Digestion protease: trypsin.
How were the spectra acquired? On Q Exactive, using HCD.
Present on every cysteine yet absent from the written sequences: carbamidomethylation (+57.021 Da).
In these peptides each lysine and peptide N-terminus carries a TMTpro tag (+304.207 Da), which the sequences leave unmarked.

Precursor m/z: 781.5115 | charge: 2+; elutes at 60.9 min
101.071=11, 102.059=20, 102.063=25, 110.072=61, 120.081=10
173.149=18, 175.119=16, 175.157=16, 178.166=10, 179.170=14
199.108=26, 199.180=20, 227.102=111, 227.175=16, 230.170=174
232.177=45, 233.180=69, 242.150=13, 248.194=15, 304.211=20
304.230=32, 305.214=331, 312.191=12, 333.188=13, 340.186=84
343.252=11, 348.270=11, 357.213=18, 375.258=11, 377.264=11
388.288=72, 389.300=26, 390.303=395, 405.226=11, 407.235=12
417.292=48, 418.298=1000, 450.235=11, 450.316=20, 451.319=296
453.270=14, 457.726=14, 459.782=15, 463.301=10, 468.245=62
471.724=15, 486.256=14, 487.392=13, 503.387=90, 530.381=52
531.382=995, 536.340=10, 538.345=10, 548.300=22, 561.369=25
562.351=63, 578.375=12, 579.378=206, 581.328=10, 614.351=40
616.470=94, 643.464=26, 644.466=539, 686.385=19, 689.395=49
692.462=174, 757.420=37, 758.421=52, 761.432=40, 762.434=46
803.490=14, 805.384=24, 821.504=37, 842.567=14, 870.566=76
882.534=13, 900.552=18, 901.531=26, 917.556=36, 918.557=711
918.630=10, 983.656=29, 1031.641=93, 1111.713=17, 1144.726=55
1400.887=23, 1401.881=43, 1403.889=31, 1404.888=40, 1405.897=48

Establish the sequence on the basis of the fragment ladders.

With a charge of 2+, the precursor at m/z 781.5115 amounts to 1561.008 Da as a neutral molecule.

y ions: C-terminus first, starting mass water plus a proton (19.018):
y1 451.319: +432.301 = K(+304.21)
y2 579.378: +128.059 = Q
y3 692.462: +113.084 = L/I
y4 821.504: +129.042 = E
y5 918.557: +97.053 = P
y6 1031.641: +113.084 = L/I
y7 1144.726: +113.085 = L/I
Difference between MH+ and the last y ion: 417.29 = L/I with the terminal +304.21

b ions read from the N-terminal end; the starting point is a proton (1.007):
b1 418.298: +417.291 = L/I with the terminal +304.21
b2 531.382: +113.084 = L/I
b3 644.466: +113.084 = L/I
b5 870.566: +226.100 = possibly E + P (order not shown)
b7 1111.713: +241.147 = possibly L/I + Q (order not shown)
MH+ less water exceeds the last b ion by 432.29, corresponding to K(+304.21)

The sequence assigned to this spectrum is IIIPEIQK, and its computed mass is 1561.010 Da. Telling L from I takes more than these masses.

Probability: 0.99
Assignments: immonium Q at 101.071, internal PE-CO at 199.108, internal II-CO at 199.180, internal PE at 227.102, internal II at 227.175, internal IQ at 242.150, tag ion at 305.214, internal IPE at 340.186, a1+ at 390.303, b1+ at 418.298, y1+ at 451.319, internal IIPE at 453.270, y5++ at 459.782, internal PEIQ at 468.245, a2+ at 503.387, b2+ at 531.382, y2-H2O+ at 561.369, y2-NH3+ at 562.351, y2+ at 579.378, a3+ at 616.470, b3+ at 644.466, y3+ at 692.462, y4-H2O+ at 803.490, y4+ at 821.504, a5+ at 842.567, b5+ at 870.566, y5-H2O+ at 900.552, y5-NH3+ at 901.531, y5+ at 918.557, y6+ at 1031.641, b7+ at 1111.713, y7+ at 1144.726